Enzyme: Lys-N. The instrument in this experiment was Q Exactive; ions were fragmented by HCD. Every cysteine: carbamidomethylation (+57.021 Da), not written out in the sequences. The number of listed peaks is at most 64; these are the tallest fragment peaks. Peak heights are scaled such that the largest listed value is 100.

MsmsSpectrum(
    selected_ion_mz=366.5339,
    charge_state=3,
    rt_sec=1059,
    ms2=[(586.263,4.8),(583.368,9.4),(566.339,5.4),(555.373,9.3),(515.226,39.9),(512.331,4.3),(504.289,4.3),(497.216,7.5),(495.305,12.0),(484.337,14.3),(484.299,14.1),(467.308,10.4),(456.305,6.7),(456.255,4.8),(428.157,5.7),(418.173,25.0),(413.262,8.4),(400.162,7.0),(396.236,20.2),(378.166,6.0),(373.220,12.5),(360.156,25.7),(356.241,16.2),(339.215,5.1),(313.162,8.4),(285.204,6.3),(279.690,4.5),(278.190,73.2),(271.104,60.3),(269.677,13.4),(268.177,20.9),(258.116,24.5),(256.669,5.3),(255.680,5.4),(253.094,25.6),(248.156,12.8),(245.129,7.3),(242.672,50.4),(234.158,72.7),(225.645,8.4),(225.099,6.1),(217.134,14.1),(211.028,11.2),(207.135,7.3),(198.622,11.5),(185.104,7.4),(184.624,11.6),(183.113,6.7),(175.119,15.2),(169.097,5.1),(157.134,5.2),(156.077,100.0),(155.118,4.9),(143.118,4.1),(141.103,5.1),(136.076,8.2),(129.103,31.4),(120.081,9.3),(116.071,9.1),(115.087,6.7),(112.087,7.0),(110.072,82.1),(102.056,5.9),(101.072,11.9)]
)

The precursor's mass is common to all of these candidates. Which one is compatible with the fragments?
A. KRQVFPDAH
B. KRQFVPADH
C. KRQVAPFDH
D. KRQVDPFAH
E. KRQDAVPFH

C, namely KRQVAPFDH.

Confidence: 99%
Peak assignments:
- y1, 156.077
- y2, 271.104
- y3, 418.173
- y4, 515.226
- y4^2+, 258.116
- y5, 586.263
- b2, 285.204
- b3, 413.262
- b3^2+, 207.135
- b4, 512.331
- b4^2+, 256.669
- b5, 583.368
- y2-18, 253.094
- y3-18, 400.162
- y4-18, 497.216
- b2-17, 268.177
- b3-17, 396.236
- b3-17^2+, 198.622
- b4-17, 495.305
- b4-17^2+, 248.156
- b5-17, 566.339
- a4, 484.337
- a5, 555.373
- int. AP-28, 141.103
- int. AP, 169.097
- int. PF-28, 217.134
- int. PF, 245.129
- int. PFD, 360.156
- imm(Q), 101.072
- imm(H), 110.072
- imm(R-17), 112.087
- imm(F), 120.081